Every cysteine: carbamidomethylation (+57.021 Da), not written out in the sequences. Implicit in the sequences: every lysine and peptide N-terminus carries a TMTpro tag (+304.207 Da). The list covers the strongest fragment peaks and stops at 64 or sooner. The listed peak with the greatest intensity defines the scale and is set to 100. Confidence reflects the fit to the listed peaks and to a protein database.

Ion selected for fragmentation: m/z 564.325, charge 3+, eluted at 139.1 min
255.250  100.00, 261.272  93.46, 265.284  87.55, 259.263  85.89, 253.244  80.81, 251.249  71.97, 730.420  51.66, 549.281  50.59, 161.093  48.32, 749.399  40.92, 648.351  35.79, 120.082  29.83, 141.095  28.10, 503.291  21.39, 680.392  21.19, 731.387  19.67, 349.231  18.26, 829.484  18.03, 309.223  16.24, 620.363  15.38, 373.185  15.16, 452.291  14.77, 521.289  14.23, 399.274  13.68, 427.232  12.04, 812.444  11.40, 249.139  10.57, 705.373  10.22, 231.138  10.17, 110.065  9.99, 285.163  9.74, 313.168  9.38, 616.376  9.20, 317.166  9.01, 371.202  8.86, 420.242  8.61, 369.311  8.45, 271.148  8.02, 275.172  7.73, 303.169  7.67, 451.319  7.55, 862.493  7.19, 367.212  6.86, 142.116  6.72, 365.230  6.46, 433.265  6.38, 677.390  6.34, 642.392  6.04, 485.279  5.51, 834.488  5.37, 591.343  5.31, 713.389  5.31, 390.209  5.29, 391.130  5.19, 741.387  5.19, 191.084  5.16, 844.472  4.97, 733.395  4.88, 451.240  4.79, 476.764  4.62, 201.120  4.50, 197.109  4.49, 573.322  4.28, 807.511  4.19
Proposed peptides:
  DEVTIVNILTNR [0.99]
Matched intensity: 26%
Backbone bonds with an ion: 9 of 11
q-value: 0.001
Measured neutral mass: 1689.953 Da
Termini: one end was not made by the enzyme
Residues whose order the peaks leave open: T10-R12
Identified fragments: 730.420 (y6); 549.281 (b2); 749.399 (b4); 648.351 (b3); 503.291 (y4); 731.387 (b4-H2O); 829.484 (y7); 620.363 (a3); 373.185 (y3-NH3); 521.289 (a2); 616.376 (y5); 420.242 (b1); 862.493 (b5); 485.279 (y4-H2O); 834.488 (a5); 713.389 (y6-NH3); 390.209 (y3); 844.472 (b5-H2O)

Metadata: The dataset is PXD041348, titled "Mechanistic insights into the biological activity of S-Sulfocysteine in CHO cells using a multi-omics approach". Source organism: Cricetulus griseus. Digestion protease: trypsin. Instrument used: timsTOF Pro.